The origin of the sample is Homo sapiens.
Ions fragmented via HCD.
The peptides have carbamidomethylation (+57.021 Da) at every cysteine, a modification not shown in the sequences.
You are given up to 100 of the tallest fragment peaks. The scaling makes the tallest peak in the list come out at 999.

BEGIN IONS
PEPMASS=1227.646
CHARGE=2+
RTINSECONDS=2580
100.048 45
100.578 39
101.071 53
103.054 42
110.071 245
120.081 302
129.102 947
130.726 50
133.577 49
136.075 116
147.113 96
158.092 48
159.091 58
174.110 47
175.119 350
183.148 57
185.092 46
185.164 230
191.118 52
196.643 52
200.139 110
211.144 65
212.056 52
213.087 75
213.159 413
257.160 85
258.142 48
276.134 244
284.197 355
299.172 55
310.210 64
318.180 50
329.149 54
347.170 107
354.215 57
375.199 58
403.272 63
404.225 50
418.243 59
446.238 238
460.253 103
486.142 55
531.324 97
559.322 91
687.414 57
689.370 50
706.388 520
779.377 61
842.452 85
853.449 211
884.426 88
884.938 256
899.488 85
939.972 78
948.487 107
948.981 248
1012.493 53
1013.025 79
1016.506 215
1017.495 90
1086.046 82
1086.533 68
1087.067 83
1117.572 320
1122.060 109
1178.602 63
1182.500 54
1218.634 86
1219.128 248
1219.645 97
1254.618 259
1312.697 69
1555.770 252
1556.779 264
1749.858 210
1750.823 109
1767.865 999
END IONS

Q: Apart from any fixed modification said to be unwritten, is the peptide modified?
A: No, nothing to report.

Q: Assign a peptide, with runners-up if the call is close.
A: VLAFGAKPDSTLHTYFPSFLSR
Certainty: high

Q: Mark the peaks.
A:
* 175.12 = y1 +R
* 706.39 = y6
* 853.45 = y7 +F
* 1016.51 = y8 +Y
* 1117.57 = y9 +T
* 1254.62 = y10 +H
* 1555.77 = y13 +STL
* 1767.87 = y15 +PD
* 884.43 = y15++
* 948.49 = y16++ +K
* 1086.05 = y19++ +FGA
* 213.16 = b2 +VL
* 284.20 = b3 +A
* 559.32 = b6 +FGA
* 687.41 = b7 +K
* 899.49 = b9 +PD
* 158.09 = y1-NH3
* 689.37 = y6-NH3
* 1749.86 = y15-H2O
* 1750.82 = y15-NH3
* 939.97 = y16-NH3++
* 185.16 = a2
* 531.32 = a6
* 1218.63 = prec-H2O++
* 1219.13 = prec-NH3++
* 185.09 = int(PS)
* 200.14 = int(AK)
* 213.09 = int(PD)
* 257.16 = int(GAK)
* 276.13 = int(AFG)
* 347.17 = int(AFGA)
* 354.22 = int(GAKP)
* 404.23 = int(FGAK)
* 110.07 = immonium H
* 120.08 = immonium F
* 136.08 = immonium Y
* 1556.78 = y13 iso1

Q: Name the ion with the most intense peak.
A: m/z 1767.865 corresponds to y15, i.e. the last 15 residues (PDSTLHTYFPSFLSR), charge 1+.

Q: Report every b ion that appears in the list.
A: b2, b3, b6, b7 and b9.

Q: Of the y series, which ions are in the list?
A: y1, y6, y7, y8, y9, y10, y13, y15, y16 and y19.

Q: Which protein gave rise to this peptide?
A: Transmembrane protein 214 (TMEM214, Q6NUQ4), residues 351 to 372.